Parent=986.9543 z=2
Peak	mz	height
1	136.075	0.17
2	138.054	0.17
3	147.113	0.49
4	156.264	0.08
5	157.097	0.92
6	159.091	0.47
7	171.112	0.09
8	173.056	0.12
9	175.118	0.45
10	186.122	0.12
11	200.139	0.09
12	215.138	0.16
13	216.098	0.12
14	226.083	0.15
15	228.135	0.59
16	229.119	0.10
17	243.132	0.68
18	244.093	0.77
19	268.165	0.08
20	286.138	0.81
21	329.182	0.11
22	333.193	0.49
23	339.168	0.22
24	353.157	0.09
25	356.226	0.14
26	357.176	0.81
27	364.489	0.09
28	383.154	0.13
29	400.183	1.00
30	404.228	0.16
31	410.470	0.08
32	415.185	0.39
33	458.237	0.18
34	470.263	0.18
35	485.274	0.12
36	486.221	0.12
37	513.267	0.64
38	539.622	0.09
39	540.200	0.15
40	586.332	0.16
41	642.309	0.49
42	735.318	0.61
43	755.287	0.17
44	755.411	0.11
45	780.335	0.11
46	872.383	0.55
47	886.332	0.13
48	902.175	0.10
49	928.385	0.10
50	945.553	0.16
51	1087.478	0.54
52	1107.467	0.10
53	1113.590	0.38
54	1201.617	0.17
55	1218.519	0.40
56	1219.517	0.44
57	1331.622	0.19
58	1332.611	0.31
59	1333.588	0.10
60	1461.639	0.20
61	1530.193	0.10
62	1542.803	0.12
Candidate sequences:
  (carb)-IENLELMSQHGC(cam)NAWK: 99%
Formula: C83H129N25O27S2 | Monoisotopic mass: 1971.8931 Da | Bonds covered: 12 of 15 | Protein match: Pre-mRNA-splicing factor SPF27 (BCAS2, O75934) | Position in protein: 121-136 | Protein's organism: Homo sapiens
Fragment matches: y1 147.113 | b1 157.097 | W immonium 159.091 | internal NL-CO 200.139 | internal LE-CO 215.138 | internal SQ 216.098 | internal EN-H2O 226.083 | internal NL 228.135 | internal LE 243.132 | internal EN 244.093 | b2 286.138 | y2 333.193 | internal ENL-H2O 339.168 | internal SQH 353.157 | internal ENL 357.176 | b3-NH3 383.154 | b3 400.183 | y3 404.228 | internal NLEL 470.263 | a4 485.274 | internal ENLE 486.221 | b4 513.267 | b5 642.309 | y6 735.318 | y7 872.383 | y9 1087.478 | y10 1218.519 | y10 iso1 1219.517

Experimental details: Biological source: Homo sapiens. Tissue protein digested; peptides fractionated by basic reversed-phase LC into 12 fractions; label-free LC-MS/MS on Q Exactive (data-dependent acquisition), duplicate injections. The proteins were cleaved with trypsin. The experiment used HCD for fragmentation.